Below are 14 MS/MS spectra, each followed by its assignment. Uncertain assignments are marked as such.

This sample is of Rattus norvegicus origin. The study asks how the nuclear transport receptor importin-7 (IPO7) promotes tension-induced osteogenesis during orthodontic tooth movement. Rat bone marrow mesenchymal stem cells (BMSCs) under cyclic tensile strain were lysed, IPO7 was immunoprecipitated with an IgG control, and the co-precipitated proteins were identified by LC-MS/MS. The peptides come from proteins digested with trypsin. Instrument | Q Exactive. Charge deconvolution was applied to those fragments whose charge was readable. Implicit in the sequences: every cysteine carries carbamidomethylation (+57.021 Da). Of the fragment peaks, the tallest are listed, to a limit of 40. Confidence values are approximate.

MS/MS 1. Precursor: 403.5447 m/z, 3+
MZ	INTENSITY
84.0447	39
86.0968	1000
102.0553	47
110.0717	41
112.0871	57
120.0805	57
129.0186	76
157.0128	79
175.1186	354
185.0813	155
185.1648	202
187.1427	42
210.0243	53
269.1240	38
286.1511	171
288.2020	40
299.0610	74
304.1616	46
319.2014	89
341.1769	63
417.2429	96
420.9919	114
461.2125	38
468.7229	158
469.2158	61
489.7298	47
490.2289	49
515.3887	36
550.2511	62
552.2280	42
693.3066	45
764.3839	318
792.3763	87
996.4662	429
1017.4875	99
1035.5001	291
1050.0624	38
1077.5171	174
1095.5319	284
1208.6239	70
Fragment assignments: 175.1186 is y1 | 304.1616 is y2 | 417.2429 is y3 | 996.4662 is y8 | 1095.5319 is y9 | 792.3763 is b7 | 286.1511 is y2-H2O | 489.7298 is y8-H2O++ | 490.2289 is y8-NH3++ | 1077.5171 is y9-H2O | 185.1648 is a2 | 764.3839 is a7 | 1208.6239 is prec | 84.0447 is Imm-E-H2O | 86.0968 is Imm-L/I | 102.0553 is Imm-E | 112.0871 is Imm-R-NH3
Sequence: LVILEGELER with a calcium ion in place of two protons (+37.947 Da) (unlocalised) - 90%

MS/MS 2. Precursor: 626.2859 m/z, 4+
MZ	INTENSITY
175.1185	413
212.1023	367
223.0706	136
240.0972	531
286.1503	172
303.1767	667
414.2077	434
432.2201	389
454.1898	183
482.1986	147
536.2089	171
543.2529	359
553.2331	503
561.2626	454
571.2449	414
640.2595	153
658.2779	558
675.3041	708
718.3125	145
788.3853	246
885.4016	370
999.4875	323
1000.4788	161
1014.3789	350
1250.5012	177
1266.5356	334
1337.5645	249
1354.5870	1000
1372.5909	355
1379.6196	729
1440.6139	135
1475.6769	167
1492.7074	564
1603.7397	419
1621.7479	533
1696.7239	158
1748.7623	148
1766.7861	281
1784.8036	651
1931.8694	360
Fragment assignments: none
Sequence: not identified

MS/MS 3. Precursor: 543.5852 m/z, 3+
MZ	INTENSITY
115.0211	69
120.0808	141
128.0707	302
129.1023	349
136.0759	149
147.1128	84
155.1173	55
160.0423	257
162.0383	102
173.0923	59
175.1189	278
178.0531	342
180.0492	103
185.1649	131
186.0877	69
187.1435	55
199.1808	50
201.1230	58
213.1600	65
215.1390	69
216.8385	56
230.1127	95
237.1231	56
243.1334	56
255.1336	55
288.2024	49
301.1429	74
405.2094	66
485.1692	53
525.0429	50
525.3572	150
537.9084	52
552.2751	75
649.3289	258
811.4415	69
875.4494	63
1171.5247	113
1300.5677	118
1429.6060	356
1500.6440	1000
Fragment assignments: 175.1189 is y1 | 405.2094 is y3 | 552.2751 is y4 | 649.3289 is y5 | 1171.5247 is y9 | 1300.5677 is y10 | 1429.6060 is y11 | 1500.6440 is y12 | 537.9084 is prec-NH3+++ | 215.1390 is internal EL-CO | 243.1334 is internal EL | 120.0808 is Imm-F
Sequence: KAEELEEEPFTER + a sodium ion in place of a proton (+21.982 Da) (site open) - 90%

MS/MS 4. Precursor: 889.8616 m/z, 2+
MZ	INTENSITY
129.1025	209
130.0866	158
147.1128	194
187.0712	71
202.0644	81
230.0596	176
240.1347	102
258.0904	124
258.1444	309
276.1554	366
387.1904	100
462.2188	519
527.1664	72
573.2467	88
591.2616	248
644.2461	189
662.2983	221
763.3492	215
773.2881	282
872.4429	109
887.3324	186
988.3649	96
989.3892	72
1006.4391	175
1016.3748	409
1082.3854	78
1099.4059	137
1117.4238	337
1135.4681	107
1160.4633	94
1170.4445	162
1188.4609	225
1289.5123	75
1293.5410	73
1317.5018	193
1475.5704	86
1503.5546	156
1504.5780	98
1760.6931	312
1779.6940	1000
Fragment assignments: none
Sequence: not identified

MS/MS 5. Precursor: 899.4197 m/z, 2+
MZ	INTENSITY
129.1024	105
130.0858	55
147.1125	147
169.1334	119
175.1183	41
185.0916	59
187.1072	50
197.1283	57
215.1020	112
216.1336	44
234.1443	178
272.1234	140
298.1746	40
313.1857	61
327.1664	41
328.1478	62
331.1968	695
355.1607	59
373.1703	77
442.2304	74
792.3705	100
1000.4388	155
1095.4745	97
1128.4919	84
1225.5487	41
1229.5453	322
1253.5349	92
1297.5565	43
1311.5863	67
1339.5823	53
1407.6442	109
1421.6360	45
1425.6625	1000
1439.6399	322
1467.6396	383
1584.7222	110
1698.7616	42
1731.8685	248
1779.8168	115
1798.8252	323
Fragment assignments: 147.1125 is y1 | 234.1443 is y2 | 331.1968 is y3 | 1000.4388 is y9 | 1128.4919 is y10 | 1229.5453 is y11 | 1425.6625 is y13 | 792.3705 is y15++ | 1698.7616 is y16 | 215.1020 is b2 | 272.1234 is b3 | 373.1703 is b4 | 1339.5823 is b13 | 1467.6396 is b14 | 129.1024 is y1-H2O | 130.0858 is y1-NH3 | 216.1336 is y2-H2O | 313.1857 is y3-H2O | 442.2304 is y4-NH3 | 1311.5863 is y12-NH3 | 1407.6442 is y13-H2O | 355.1607 is b4-H2O | 187.1072 is a2 | 1439.6399 is a14 | 169.1334 is internal PV-CO | 185.0916 is internal PS | 197.1283 is internal PV | 298.1746 is internal TPV | 327.1664 is internal TQP
Sequence: VDGTPVTQGMETTQPSK, carrying a sodium ion in place of a proton (+21.982 Da) at an undetermined site - 90%

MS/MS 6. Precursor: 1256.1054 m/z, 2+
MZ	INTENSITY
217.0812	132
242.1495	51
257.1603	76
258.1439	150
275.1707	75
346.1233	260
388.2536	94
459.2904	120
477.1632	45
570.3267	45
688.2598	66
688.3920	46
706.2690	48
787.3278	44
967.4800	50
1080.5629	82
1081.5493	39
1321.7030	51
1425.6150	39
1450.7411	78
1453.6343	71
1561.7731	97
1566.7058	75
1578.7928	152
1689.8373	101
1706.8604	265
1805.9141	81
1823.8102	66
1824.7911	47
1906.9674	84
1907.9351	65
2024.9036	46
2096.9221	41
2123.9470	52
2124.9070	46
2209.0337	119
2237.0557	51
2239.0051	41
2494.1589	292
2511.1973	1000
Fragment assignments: 275.1707 is y2 | 388.2536 is y3 | 459.2904 is y4 | 688.3920 is y6 | 967.4800 is y8 | 1080.5629 is y9 | 1321.7030 is y11 | 1450.7411 is y12 | 1578.7928 is y13 | 1706.8604 is y14 | 1906.9674 is y16 | 217.0812 is b2 | 346.1233 is b3 | 477.1632 is b4 | 706.2690 is b6 | 1823.8102 is b15 | 2123.9470 is b18 | 257.1603 is y2-H2O | 258.1439 is y2-NH3 | 570.3267 is y5-NH3 | 1561.7731 is y13-NH3 | 1689.8373 is y14-NH3 | 688.2598 is b6-H2O | 787.3278 is b7-H2O | 2511.1973 is prec | 242.1495 is internal QI
Sequence: SEEMQTVQQEQILQETQALQK with a sodium ion in place of a proton (+21.982 Da); the site is not settled - 90%

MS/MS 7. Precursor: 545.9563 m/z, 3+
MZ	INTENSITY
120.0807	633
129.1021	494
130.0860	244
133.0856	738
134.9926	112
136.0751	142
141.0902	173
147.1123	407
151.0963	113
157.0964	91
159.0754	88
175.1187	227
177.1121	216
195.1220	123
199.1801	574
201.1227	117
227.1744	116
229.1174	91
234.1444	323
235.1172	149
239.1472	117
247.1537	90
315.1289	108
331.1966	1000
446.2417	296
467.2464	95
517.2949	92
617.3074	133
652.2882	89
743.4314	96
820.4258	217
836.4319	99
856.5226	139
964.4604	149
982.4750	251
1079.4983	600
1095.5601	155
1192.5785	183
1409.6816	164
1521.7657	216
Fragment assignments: 147.1123 is y1 | 234.1444 is y2 | 331.1966 is y3 | 982.4750 is y10 | 1095.5601 is y11 | 1409.6816 is y14 | 227.1744 is b2 | 129.1021 is y1-H2O | 130.0860 is y1-NH3 | 157.0964 is y3-H2O++ | 964.4604 is y10-H2O | 199.1801 is a2 | 315.1289 is internal DAQ
Sequence: LLDAQLSTGGIVDPSK with a sodium ion in place of a proton (+21.982 Da) (unlocalised) - 40%

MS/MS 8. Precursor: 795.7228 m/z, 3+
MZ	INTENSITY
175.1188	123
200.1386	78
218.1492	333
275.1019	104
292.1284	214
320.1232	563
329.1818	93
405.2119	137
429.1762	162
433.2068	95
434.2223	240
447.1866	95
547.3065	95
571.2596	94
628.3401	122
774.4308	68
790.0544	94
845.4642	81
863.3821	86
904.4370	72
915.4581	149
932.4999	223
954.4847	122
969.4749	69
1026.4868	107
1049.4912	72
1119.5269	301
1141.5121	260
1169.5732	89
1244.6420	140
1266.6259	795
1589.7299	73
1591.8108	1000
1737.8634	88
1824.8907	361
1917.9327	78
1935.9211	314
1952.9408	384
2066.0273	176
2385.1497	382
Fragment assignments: none
Sequence: unknown

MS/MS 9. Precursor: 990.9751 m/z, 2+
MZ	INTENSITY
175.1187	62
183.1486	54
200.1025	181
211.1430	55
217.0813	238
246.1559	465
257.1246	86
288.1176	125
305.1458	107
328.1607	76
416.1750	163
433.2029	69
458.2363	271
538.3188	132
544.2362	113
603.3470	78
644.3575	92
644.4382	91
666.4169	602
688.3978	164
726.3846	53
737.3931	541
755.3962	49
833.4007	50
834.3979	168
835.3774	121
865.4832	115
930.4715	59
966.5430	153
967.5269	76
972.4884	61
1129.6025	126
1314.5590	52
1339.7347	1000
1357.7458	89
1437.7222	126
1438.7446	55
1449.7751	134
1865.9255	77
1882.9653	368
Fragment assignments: 175.1187 is y1 | 246.1559 is y2 | 458.2363 is y4 | 835.3774 is y7 | 1437.7222 is y12 | 217.0813 is b2 | 288.1176 is b3 | 416.1750 is b4 | 544.2362 is b5 | 737.3931 is y7-H3PO4 | 865.4832 is y8-H3PO4 | 966.5430 is y9-H3PO4 | 1129.6025 is y10-H3PO4 | 1339.7347 is y12-H3PO4 | 183.1486 is internal PI-CO | 200.1025 is internal AQ | 211.1430 is internal PI | 257.1246 is internal QQ | 328.1607 is internal AQQ | 603.3470 is internal PIYTK
Sequence: SEAQQPIYTKPLS[+79.9663]PDAR - 95%
Modifications: phosphorylation on S13; Theoretical neutral mass: 1979.9354 Da; Precursor mass error: +0.1 ppm; Share of listed intensity explained: 62%; Order not shown by the fragments: S1-E2, P6-K10, P11-S13, P14-D15

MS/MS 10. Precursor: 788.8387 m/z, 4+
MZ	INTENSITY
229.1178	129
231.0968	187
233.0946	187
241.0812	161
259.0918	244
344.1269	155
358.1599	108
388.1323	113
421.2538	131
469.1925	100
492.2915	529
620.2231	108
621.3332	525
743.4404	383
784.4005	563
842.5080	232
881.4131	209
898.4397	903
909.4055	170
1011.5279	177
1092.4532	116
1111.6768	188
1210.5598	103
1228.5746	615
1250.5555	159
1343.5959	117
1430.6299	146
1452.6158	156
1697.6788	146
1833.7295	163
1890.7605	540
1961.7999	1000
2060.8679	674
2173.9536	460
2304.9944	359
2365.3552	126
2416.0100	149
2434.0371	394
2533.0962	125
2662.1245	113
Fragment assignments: none
Sequence: no peptide assigned

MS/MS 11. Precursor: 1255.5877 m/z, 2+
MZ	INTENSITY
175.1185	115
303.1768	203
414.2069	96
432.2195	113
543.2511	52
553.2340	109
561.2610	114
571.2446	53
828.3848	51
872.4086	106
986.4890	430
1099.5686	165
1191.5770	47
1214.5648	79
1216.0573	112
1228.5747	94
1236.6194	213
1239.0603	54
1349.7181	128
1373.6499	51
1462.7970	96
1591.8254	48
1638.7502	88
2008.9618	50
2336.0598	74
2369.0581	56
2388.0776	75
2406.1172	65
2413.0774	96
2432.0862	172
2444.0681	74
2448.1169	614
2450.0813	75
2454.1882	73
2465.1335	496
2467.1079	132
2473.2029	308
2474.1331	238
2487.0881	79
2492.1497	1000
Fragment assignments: 175.1185 is y1 | 303.1768 is y2 | 432.2195 is y3 | 561.2610 is y4 | 986.4890 is y8 | 1099.5686 is y9 | 1236.6194 is y10 | 1349.7181 is y11 | 1462.7970 is y12 | 571.2446 is b5 | 2336.0598 is b19 | 414.2069 is y3-H2O | 543.2511 is y4-H2O | 872.4086 is y7-NH3 | 553.2340 is b5-H2O
Sequence: EQQNAFYEILHLPNLTEEQR, carrying a potassium ion in place of a proton (+37.956 Da) at an undetermined site - 90%

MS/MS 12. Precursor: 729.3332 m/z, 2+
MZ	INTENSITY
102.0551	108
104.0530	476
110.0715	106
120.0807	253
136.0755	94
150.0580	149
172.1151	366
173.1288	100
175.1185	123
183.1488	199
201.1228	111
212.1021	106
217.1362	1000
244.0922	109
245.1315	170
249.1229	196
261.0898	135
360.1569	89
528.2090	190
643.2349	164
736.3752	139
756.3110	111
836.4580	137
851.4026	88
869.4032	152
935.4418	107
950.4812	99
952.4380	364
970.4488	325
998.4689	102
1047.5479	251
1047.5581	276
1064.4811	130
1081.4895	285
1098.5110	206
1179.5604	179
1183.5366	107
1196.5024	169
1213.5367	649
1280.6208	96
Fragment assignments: 150.0580 is y1 | 528.2090 is y4 | 643.2349 is y5 | 869.4032 is y7 | 970.4488 is y8 | 1098.5110 is y9 | 1213.5367 is y10 | 245.1315 is b2 | 360.1569 is b3 | 952.4380 is y8-H2O | 1081.4895 is y9-NH3 | 1196.5024 is y10-NH3 | 217.1362 is a2 | 244.0922 is internal DQ | 104.0530 is Imm-M
Sequence: MLDQTLLDLNEM with a sodium ion in place of a proton (+21.982 Da) (unlocalised) - 90%

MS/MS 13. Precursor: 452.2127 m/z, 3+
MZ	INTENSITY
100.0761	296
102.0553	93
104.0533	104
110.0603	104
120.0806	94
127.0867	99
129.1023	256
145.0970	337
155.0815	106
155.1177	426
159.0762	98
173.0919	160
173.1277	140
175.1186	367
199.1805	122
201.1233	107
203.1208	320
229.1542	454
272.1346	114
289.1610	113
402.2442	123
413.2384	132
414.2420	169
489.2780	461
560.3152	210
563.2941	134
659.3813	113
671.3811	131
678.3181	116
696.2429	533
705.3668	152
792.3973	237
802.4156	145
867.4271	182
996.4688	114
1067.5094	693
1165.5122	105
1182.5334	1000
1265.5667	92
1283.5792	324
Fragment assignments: 175.1186 is y1 | 289.1610 is y2 | 402.2442 is y3 | 489.2780 is y4 | 560.3152 is y5 | 659.3813 is y6 | 867.4271 is y8 | 996.4688 is y9 | 1067.5094 is y10 | 1182.5334 is y11 | 1283.5792 is y12 | 173.0919 is b2 | 696.2429 is b7 | 272.1346 is y2-NH3 | 1165.5122 is y11-NH3 | 1265.5667 is y12-H2O | 155.0815 is b2-H2O | 145.0970 is a2 | 159.0762 is internal AS | 173.1277 is internal SL-CO | 201.1233 is internal SL | 102.0553 is Imm-E
Sequence: ATDAEADVASLNR with a sodium ion in place of a proton (+21.982 Da) (unlocalised) - 90%

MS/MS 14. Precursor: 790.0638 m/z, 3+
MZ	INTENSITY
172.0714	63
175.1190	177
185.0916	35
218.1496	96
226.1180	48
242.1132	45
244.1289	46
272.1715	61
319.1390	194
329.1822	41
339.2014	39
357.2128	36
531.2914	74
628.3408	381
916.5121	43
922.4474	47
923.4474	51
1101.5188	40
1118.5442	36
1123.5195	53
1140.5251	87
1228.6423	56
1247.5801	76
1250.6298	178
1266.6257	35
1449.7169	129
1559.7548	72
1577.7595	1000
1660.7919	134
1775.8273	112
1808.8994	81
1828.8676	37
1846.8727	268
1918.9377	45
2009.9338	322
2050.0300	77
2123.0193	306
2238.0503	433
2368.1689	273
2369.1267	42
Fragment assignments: 218.1496 is y2 | 916.5121 is y9 | 1228.6423 is y12 | 1808.8994 is y17 | 2050.0300 is y19 | 172.0714 is b2 | 319.1390 is b3 | 1140.5251 is b10 | 329.1822 is y3-H2O | 1918.9377 is y18-H2O | 2368.1689 is prec
Sequence: NGFIQSLKDDPSQSANLLAEAK and a sodium ion in place of a proton (+21.982 Da), position not fixed by the fragments - 40%